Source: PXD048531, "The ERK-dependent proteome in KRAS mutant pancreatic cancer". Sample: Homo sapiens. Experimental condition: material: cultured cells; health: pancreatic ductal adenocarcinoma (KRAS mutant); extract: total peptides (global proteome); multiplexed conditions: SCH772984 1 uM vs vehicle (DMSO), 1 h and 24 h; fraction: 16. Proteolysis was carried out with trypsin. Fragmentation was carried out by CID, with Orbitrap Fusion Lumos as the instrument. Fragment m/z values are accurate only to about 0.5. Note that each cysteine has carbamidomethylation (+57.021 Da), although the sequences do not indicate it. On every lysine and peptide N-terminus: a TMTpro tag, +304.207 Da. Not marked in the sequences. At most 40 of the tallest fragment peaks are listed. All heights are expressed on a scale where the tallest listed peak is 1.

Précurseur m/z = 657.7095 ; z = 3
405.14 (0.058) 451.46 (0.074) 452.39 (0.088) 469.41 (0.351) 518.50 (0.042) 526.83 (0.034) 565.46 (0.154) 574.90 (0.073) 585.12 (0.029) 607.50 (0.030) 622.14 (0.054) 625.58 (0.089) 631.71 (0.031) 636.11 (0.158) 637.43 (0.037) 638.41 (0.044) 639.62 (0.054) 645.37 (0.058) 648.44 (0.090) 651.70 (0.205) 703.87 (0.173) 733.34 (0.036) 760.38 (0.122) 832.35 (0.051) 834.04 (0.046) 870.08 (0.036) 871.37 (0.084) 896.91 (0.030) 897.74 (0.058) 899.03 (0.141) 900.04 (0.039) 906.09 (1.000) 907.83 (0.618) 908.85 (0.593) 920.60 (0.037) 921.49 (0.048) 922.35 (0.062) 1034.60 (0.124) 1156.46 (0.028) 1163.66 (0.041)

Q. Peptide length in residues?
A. 12 residues long.

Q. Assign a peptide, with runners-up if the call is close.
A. FLPAVSDENSKR (99%)

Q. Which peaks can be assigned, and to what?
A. 451.46 is b6-H2O++, 452.39 is b1, 469.41 is y5++, 526.83 is y6++, 565.46 is b2, 607.50 is y2, 639.62 is b9++, 651.70 is precursor-H2O+++, 703.87 is y10++, 733.34 is b4, 760.38 is y11++, 899.03 is b11++, 920.60 is y5-NH3, 1034.60 is b7, 1163.66 is b8

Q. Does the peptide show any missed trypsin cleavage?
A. Count: 1. Location: after K11.